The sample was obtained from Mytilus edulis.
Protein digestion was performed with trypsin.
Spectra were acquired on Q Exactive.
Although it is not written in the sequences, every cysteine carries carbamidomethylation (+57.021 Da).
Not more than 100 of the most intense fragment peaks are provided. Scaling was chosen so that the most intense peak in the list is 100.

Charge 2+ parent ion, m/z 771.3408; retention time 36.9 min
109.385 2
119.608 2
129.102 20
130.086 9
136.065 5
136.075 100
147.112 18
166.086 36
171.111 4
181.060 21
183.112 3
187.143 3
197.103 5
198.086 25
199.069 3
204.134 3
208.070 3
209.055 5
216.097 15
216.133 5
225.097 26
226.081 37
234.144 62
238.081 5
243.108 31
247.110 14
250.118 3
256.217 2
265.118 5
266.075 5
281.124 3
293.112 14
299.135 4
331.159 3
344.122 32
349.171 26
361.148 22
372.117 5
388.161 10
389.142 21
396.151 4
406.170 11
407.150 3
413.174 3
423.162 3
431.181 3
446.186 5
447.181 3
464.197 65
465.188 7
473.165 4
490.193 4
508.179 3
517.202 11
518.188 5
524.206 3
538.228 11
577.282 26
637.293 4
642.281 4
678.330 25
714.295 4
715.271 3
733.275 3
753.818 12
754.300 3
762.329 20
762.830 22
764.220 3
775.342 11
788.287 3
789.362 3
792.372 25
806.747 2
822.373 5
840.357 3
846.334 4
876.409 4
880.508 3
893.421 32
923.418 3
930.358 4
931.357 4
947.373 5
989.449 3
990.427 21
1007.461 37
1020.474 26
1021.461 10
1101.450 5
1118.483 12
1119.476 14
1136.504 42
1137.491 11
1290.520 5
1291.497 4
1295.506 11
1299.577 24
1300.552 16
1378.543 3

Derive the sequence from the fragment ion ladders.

The precursor sits at m/z 771.3408 with charge 2+, so the neutral mass is 1540.667 Da.

We read the y series from the C-terminus, starting from water plus a proton (19.018):
y1 147.112: +128.094 = K
y2 234.144: +87.032 = S
y3 349.171: +115.027 = D
y4 464.197: +115.026 = D
y5 577.282: +113.085 = L/I
y6 678.330: +101.048 = T
y7 792.372: +114.042 = N
y8 893.421: +101.049 = T
y9 1007.461: +114.040 = N
y10 1136.504: +129.043 = E
y11 1299.577: +163.073 = Y
From the final y ion to the full peptide (MH+): 242.10 = perhaps N + Q (order unknown)

Stepping through the b ions from the N-terminus, beginning from a proton (1.007):
b2 243.108: +242.101 = perhaps N + Q (order unknown)
b3 406.170: +163.062 = Y

Putting the steps together: <gap 242.101>YENTNTLDDSK. This is not a full sequence. Leu and Ile weigh the same, so both are written L.

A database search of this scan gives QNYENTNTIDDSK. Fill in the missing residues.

242.101 = QN (calculated 242.102)
Peptide mass: 1540.664 Da (calculated).

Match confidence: 0.99
Ions assigned: Imm-Y at 136.075; y(4) at 464.197; y(2) at 234.144; y(10) at 1136.504; b(2)-NH3 at 226.081; y(9) at 1007.461; y(8) at 893.421; b(2) at 243.108; y(5) at 577.282; y(3) at 349.171; b(2)-H2O at 225.097; y(7) at 792.372; y(6) at 678.330; int. NT-H2O at 198.086; y(11) at 1299.577; precursor-NH3++ at 762.830; b(3)-NH3 at 389.142; y(9)-NH3 at 990.427; precursor-H2O++ at 762.329; y(1)-H2O at 129.102; y(1) at 147.112; int. NT at 216.097; y(10)-NH3 at 1119.476; int. YE at 293.112; y(10)-H2O at 1118.483; y(7)-NH3 at 775.342; b(4)-H2O at 517.202; b(3) at 406.170; b(3)-H2O at 388.161; y(1)-NH3 at 130.086; y(2)-H2O at 216.133; b(11)-H2O at 1290.520; int. YE-CO at 265.118; b(4)-NH3 at 518.188; y(4)-H2O at 446.186; b(11)-NH3 at 1291.497; b(7)-H2O at 846.334; b(6)-NH3 at 733.275; y(3)-H2O at 331.159; y(9)-H2O at 989.449; b(12)-NH3 at 1378.543